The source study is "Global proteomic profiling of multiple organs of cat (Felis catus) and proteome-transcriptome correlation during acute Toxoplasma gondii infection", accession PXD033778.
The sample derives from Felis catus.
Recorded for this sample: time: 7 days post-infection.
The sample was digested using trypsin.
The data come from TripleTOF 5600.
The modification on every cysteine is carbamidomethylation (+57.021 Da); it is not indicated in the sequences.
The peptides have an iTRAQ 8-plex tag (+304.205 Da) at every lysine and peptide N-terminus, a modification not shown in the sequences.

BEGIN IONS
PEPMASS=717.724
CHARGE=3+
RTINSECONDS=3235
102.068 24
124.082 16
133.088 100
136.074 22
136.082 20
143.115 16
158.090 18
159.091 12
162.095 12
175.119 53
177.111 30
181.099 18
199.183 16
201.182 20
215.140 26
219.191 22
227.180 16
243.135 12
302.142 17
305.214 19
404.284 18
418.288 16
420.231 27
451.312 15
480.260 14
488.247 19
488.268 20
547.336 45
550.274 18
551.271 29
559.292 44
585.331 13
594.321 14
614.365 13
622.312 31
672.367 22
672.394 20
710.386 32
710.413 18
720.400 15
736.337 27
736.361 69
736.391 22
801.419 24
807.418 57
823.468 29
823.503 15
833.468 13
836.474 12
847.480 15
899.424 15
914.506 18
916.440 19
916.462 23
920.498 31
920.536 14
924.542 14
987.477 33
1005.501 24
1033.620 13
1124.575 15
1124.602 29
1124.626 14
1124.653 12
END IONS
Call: DMANPTALLLSAVMMLR 0.99
Mods: only the fixed ones; Calculated monoisotopic mass: 2150.1568 Da; Explained intensity: 29%; Bonds covered: 10 of 16; Protein: Isocitrate dehydrogenase [NAD] subunit, mitochondrial (IDH3A, A0ABI7Z6N7); Position in protein: 300-316; Taxon: Felis catus; Precursor neutral mass: 2150.150 Da; Order taken from the database: P5-A7, A12-V13, M14-L16
Peak assignments: y1-NH3 = 158.09 | y1 = 175.12 | b1 = 420.23 | y4 = 550.27 | b2 = 551.27 | a3 = 594.32 | b3 = 622.31 | y6 = 720.40 | b4 = 736.36 | y7 = 807.42 | b6-H2O = 916.44 | y8 = 920.50 | b7-H2O = 987.48 | b7 = 1005.50